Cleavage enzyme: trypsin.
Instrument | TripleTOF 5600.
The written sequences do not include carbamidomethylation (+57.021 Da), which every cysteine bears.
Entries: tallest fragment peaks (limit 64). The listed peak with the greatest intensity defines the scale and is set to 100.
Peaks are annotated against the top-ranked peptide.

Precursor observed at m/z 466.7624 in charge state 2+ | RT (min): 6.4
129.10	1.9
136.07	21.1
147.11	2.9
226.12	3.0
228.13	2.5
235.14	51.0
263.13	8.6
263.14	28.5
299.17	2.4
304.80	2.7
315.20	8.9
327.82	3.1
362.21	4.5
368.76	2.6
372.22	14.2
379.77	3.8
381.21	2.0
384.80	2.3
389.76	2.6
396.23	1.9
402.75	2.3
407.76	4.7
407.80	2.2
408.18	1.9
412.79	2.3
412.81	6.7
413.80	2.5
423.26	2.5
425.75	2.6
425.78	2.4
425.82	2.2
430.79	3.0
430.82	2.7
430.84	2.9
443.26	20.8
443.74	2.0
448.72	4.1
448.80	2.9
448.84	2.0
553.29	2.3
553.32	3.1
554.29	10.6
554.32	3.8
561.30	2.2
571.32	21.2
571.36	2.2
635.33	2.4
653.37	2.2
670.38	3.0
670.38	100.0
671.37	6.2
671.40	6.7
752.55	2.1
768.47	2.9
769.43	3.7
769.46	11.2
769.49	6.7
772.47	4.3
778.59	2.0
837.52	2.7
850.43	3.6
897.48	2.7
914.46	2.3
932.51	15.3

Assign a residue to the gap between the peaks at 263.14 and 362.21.
The two peaks differ by 99.07; this matches valine (V), residue mass 99.07.

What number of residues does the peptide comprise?
9 residues in total.

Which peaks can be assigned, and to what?
136.07: immonium Y, 147.11: y1, 228.13: int(VQ), 235.14: a2, 263.14: b2, 299.17: int(VQA), 315.20: y3, 362.21: b3, 372.22: y4, 443.26: y5, 554.29: y6-17, 561.30: b5, 571.32: y6, 653.37: y7-17, 670.38: y7, 769.46: y8, 932.51: precursor

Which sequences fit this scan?
YVVQAGPAK [99%]

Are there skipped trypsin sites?
None present.

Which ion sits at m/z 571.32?
That's y6 at m/z 571.32, in other words the last 6 residues (QAGPAK), charge 1+.